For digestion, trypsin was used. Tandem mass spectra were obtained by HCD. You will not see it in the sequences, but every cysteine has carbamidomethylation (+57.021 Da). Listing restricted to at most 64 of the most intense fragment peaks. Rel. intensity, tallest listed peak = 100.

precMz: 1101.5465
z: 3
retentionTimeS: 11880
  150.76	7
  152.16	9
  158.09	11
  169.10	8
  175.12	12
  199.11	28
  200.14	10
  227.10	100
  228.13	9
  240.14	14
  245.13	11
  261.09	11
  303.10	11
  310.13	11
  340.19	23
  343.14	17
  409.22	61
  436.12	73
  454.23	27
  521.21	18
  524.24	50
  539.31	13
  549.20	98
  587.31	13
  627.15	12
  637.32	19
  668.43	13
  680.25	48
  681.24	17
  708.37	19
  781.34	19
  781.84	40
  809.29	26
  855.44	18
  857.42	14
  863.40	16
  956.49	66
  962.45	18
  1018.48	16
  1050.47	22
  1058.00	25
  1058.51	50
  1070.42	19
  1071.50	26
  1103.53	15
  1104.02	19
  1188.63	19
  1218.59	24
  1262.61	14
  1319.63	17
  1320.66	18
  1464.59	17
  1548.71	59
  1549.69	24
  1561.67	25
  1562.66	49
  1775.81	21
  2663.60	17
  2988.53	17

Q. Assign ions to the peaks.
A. y1 at 175.12; y3 at 409.22; y4 at 524.24; y5 at 637.32; y6 at 708.37; y7 at 855.44; y8 at 956.49; y9 at 1071.50; y10 at 1218.59; y11 at 1319.63; y13 at 1548.71; y15 at 1775.81; y18(2+) at 1058.00; b9 at 863.40; b10 at 962.45; b12 at 1188.63; y1-17 at 158.09; y2-17 at 245.13; b2-18 at 169.10; b11-17 at 1058.51; int. IPE at 340.19

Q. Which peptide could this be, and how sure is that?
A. VSMATASSQVLIPEINLNDTFDTFALDFSR
Conf.: 99%
Close rivals: none

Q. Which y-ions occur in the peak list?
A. y1, y3, y4, y5, y6, y7, y8, y9, y10, y11, y13, y15 and y18.

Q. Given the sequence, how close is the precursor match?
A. Calc. m/z 1101.5465, error 0.0 ppm.

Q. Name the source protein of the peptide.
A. E3 ubiquitin-protein ligase Midline-1 (MID1, O15344), residues 339 to 368.

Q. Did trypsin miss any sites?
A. Missed sites: 0.